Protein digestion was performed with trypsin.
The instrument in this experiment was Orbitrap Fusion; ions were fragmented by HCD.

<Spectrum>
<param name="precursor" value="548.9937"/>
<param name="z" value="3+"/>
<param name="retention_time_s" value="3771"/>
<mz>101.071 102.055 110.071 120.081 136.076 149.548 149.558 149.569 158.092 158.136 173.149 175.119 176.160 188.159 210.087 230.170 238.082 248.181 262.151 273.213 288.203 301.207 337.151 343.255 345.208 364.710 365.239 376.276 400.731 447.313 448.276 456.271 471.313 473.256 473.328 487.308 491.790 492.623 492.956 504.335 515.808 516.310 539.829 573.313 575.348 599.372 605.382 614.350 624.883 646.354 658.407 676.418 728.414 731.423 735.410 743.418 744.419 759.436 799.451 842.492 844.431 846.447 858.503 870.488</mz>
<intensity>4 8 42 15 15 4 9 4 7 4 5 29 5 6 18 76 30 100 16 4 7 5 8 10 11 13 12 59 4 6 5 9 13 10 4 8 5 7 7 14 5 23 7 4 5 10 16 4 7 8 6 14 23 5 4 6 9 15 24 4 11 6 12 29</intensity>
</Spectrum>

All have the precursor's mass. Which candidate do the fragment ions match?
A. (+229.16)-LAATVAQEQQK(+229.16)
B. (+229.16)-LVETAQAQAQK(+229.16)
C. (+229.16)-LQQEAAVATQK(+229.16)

C; (+229.16)-LQQEAAVATQK(+229.16). Matching the b and y ions to the spectrum gives 3 for A, 3 for B and 10 for C.

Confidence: secure, 99%
Peak identities: immonium Q (101.071) | immonium E (102.055) | tag ion (230.170) | b1 (343.255) | y1 (376.276) | b2 (471.313) | y2-NH3 (487.308) | y2 (504.335) | b3 (599.372) | y3 (605.382) | y4-H2O (658.407) | y4 (676.418) | b4 (728.414) | b5 (799.451) | a6 (842.492) | b6 (870.488)